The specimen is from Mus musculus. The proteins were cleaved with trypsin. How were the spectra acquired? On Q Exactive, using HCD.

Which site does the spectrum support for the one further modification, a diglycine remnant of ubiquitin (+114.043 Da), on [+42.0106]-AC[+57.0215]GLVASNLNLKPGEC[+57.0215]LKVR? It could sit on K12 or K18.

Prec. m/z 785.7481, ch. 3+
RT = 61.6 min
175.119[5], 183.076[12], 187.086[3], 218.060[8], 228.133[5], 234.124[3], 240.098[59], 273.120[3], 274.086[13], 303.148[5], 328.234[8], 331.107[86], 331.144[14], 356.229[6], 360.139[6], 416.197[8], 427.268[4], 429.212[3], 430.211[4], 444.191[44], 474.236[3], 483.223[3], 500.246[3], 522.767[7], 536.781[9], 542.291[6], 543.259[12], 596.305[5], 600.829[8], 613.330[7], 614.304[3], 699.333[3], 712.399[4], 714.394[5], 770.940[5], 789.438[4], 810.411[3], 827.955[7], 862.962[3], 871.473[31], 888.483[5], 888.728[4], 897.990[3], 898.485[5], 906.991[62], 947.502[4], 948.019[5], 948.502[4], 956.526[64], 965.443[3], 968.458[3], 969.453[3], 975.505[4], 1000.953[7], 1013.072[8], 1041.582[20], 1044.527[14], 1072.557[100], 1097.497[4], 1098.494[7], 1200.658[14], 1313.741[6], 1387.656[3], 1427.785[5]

The modified site is K18, giving [+42.0106]-AC[+57.0215]GLVASNLNLKPGEC[+57.0215]LK[+114.0429]VR. A modification at K18 accounts for y8++ at 536.781, y5 at 789.438 and y8 at 1072.557, whereas one at K12 does not.

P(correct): 0.99
Ion assignments:
175.119,y1
218.060,C[+57.0215]G internal
228.133,NL internal
273.120,ASN internal
274.086,b2
328.234,LK[+114.0429]-CO internal
331.107,b3
331.144,C[+57.0215]GL internal
356.229,LK[+114.0429] internal
416.197,a4
429.212,SNLN internal
430.211,C[+57.0215]GLV internal
444.191,b4
536.781,y8++
543.259,b5
600.829,y9++
614.304,b6
714.394,y11++
770.940,y12++
789.438,y5
827.955,y13++
862.962,y14-NH3++
871.473,y14++
897.990,y15-H2O++
898.485,y15-NH3++
906.991,y15++
948.019,y16-NH3++
956.526,y16++
975.505,y7
1013.072,y17++
1041.582,y18++
1072.557,y8
1200.658,y9
1313.741,y10
1427.785,y11